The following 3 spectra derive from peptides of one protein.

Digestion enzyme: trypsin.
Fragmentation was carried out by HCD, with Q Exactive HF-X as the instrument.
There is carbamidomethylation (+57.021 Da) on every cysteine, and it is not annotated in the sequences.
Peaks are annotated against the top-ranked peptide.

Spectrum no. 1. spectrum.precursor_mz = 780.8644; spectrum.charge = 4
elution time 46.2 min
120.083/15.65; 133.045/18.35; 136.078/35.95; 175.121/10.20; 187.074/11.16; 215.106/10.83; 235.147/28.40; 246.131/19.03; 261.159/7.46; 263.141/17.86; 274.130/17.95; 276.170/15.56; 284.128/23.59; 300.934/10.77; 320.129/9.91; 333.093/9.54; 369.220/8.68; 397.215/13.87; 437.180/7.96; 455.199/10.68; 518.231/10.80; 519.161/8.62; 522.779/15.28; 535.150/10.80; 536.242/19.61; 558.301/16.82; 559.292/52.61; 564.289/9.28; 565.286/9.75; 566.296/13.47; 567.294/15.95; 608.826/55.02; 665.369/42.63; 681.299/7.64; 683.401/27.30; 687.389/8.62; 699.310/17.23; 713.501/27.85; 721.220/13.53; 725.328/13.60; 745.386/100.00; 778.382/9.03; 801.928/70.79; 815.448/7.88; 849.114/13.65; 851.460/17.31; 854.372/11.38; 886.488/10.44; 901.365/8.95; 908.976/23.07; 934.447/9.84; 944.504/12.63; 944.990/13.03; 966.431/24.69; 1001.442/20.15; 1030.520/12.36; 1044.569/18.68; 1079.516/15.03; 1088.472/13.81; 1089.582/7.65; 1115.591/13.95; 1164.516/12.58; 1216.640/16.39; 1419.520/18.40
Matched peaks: 175.121: y1; 276.170: y2; 559.292: y5; 687.389: y6; 815.448: y7; 886.488: y8; 522.779: y10 2+; 1115.591: y11; 558.301: y11 2+; 1216.640: y12; 608.826: y12 2+; 665.369: y13 2+; 745.386: y14 2+; 801.928: y15 2+; 851.460: y16 2+; 908.976: y17 2+; 944.504: y18 2+; 1030.520: y20 2+; 263.141: b2; 536.242: b5; 699.310: b6; 901.365: b8; 1419.520: b13; 518.231: b5-H2O; 681.299: b6-H2O; 235.147: a2; 187.074: int. AD; 215.106: int. DV; 284.128: int. PGE; 333.093: int. DCG; 133.045: immonium C(cam); 136.078: immonium Y
Ranking: {"VYSADYSDCGDADVICITAGTAQKPGETR": "99%"}

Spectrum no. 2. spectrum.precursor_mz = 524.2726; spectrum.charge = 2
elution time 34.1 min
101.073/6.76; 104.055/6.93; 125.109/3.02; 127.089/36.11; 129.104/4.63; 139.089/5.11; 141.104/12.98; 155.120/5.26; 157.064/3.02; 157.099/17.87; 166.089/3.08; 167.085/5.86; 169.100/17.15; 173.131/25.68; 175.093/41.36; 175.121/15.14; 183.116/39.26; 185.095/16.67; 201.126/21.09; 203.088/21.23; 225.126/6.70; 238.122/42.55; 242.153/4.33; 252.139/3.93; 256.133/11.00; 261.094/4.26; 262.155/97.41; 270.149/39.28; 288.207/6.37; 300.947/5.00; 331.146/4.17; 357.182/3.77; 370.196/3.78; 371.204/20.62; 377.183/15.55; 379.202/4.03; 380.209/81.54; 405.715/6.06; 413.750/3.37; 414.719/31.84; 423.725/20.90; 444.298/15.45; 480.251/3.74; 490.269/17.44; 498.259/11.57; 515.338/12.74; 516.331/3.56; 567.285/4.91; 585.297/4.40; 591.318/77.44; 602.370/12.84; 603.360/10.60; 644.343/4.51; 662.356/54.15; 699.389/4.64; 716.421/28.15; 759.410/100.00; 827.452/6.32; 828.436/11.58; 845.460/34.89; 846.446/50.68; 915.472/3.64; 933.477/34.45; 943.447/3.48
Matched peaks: 175.121: y1; 288.207: y2; 444.298: y4; 515.338: y5; 602.370: y6; 716.421: y7; 845.460: y8; 203.088: b2; 699.389: y7-NH3; 827.452: y8-H2O; 828.436: y8-NH3; 414.719: y8-NH3 2+; 175.093: a2; 104.055: immonium M
Ranking: {"AMENSAGVLR": "99%"}

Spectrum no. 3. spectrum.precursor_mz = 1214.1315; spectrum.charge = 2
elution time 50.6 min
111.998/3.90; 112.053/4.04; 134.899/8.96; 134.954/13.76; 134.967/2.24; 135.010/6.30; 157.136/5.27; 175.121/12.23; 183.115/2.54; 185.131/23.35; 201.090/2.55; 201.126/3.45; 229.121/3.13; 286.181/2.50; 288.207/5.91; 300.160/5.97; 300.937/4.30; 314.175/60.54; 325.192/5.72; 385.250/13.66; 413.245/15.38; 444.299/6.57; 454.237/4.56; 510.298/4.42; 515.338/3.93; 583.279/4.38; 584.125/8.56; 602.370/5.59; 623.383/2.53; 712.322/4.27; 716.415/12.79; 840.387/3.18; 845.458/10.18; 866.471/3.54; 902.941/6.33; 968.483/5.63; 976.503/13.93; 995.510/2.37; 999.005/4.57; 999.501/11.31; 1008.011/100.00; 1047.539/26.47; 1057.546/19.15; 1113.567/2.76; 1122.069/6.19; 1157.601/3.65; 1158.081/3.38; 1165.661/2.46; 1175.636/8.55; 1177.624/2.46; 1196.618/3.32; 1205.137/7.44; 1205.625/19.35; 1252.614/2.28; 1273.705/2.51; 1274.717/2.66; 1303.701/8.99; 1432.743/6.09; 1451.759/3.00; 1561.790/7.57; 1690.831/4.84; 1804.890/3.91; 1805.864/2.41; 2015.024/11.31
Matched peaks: 175.121: y1; 288.207: y2; 444.299: y4; 515.338: y5; 602.370: y6; 716.415: y7; 845.458: y8; 976.503: y9; 1047.539: y10; 1175.636: y11; 1303.701: y12; 1432.743: y13; 1561.790: y14; 1690.831: y15; 1804.890: y16; 902.941: y16 2+; 2015.024: y18; 1008.011: y18 2+; 1057.546: y19 2+; 1122.069: y20 2+; 185.131: b2; 314.175: b3; 413.245: b4; 510.298: b5; 623.383: b6; 866.471: b8; 995.510: b9; 1252.614: b11; 1451.759: b13; 999.005: y18-H2O 2+; 999.501: y18-NH3 2+; 157.136: a2; 286.181: a3; 385.250: a4; 1205.625: parent-NH3 2+; 201.090: int. AE; 201.126: int. EV-CO; 229.121: int. EV; 300.160: int. AEV; 325.192: int. PLN; 454.237: int. PLNE; 583.279: int. PLNEE; 712.322: int. PLNEEE
Ranking: {"IAEVPLNEEEQKAMENSAGVLR": "99%"}

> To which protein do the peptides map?
L-lactate dehydrogenase (ldh, A0A2X0QQL6, Brochothrix thermosphacta).

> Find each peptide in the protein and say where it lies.
VYSADYSDCGDADVICITAGTAQKPGETR (65-93), IAEVPLNEEEQKAMENSAGVLR (286-307), AMENSAGVLR (298-307).

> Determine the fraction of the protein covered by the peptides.
Residues covered: 51; residues in the protein: 321; coverage: 16%.